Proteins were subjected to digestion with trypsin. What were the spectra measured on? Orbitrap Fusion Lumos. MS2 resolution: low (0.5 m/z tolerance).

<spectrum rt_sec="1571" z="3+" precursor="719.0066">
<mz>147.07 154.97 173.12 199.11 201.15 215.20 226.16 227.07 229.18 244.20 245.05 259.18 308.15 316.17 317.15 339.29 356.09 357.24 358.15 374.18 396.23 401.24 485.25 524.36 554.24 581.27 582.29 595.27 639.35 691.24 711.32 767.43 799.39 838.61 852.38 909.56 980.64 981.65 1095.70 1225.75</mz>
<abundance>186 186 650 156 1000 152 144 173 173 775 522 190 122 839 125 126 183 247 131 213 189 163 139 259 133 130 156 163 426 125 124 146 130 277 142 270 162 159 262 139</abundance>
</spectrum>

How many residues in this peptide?
The peptide has 20 residues.

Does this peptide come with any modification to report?
No modification to report.

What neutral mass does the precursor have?
Take the m/z, subtract 1.00728, multiply what remains by 3, and you get 2153.998 Da.

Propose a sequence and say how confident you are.
AEDLEDEEEDAAAKGPQLPK (99%)

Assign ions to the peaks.
147.07: y1 | 173.12: a2 | 201.15: b2 | 215.20: b4++ | 226.16: y2-H2O | 227.07: y2-NH3 | 244.20: y2 | 316.17: b3 | 339.29: y3-H2O | 357.24: y3 | 401.24: a4 | 485.25: y4 | 582.29: y5 | 639.35: y6 | 767.43: y7 | 799.39: y15++ | 838.61: y8 | 909.56: y9 | 980.64: y10 | 1095.70: y11

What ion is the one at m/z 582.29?
m/z 582.29 is y5: the last 5 residues (PQLPK), charge 1+.

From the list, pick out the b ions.
b2, b3 and b4.

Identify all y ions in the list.
y1, y2, y3, y4, y5, y6, y7, y8, y9, y10, y11 and y15.

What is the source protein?
Uncharacterized protein (CHLRE_03g167400v5, A0A2K3DWT8), residues 249 to 268.